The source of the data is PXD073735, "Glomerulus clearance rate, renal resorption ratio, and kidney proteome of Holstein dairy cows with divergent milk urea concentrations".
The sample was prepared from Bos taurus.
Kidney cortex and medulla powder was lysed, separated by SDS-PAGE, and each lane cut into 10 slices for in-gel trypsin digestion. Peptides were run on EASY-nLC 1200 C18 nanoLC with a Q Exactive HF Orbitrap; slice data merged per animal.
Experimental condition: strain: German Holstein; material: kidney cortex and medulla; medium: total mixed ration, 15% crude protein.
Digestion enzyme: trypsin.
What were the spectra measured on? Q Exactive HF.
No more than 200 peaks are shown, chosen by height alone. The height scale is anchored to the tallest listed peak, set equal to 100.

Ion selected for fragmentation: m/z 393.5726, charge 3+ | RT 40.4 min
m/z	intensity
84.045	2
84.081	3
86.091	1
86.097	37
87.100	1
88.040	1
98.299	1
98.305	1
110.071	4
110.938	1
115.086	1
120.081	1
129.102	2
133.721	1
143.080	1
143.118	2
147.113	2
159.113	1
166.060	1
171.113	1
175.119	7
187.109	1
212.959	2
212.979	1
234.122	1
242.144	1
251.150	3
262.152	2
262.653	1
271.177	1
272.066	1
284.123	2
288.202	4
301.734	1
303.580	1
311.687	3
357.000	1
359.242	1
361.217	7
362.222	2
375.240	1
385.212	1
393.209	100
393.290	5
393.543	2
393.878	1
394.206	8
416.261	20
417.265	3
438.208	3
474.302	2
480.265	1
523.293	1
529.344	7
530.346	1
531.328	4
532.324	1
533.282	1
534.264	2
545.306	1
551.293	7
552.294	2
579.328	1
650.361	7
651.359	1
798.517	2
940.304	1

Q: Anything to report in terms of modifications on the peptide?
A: No.

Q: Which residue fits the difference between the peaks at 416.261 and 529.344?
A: Peak-to-peak difference 113.083; matches leucine or isoleucine (L/I), residue mass 113.084.

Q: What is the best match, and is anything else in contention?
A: AATHGLVLGALR
How sure: high
Other contenders: none close

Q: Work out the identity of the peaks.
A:
86.10  L/I immonium
416.26  y4
175.12  y1
529.34  y5
551.29  b6
650.36  b7
288.20  y2
110.07  H immonium
438.21  b5
417.27  y4 13C
143.12  int GL-28
798.52  y8
552.29  b6 13C
143.08  b2
115.09  a2
359.24  y3
651.36  b7 13C
87.10  L/I immonium 13C
530.35  y5 13C
533.28  b6-18
171.11  int GL
271.18  y2-17
Probable co-eluting peptide: LHPEGLGLSVR, charge 3, m/z 393.23; its peaks: b2 251.15, y3 361.22, y4 474.30, y5 531.33, b5 534.26